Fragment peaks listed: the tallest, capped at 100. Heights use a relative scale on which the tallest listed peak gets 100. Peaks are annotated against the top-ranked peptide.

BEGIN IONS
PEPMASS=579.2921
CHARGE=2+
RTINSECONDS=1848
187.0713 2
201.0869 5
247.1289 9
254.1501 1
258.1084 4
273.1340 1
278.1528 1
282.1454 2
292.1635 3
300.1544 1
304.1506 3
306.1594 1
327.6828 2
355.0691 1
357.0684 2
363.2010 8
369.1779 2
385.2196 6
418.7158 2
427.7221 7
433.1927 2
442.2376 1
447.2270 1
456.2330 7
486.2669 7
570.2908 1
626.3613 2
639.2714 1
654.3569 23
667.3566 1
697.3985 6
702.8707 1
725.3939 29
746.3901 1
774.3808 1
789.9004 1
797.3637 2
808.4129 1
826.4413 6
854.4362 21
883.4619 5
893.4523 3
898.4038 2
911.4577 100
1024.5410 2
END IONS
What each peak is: y2+ = 247.1289; y3+ = 304.1506; y4+ = 433.1927; b3+ = 385.2196; b4+ = 486.2669; b5++ = 292.1635; b6+ = 654.3569; b6++ = 327.6828; b7+ = 725.3939; b7++ = 363.2010; b8+ = 854.4362; b8++ = 427.7221; b9+ = 911.4577; b9++ = 456.2330; b10+ = 1024.5410; b8-H2O++ = 418.7158; b9-H2O+ = 893.4523; b9-H2O++ = 447.2270; a6+ = 626.3613; a7+ = 697.3985; a8+ = 826.4413; a9+ = 883.4619; prec-H2O++ = 570.2908; internal-EG = 187.0713; internal-AE = 201.0869; internal-AEG = 258.1084; internal-EGL-H2O = 282.1454; internal-EGL = 300.1544; internal-PAAE = 369.1779
Assignment: RIDTPAAEGLD 99%
PTMs: none
Precursor mass error: -2.4 ppm
Bond coverage: 8 of 10
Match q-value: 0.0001
Species: Chaetomium thermophilum
Observed mass: 1156.570 Da

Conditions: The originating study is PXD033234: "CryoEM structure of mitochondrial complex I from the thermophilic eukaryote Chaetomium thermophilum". The material is from Thermochaetoides thermophila. Experimental condition: material: purified mitochondrial complex I. Digest: trypsin. Setup: Orbitrap Fusion Lumos, HCD.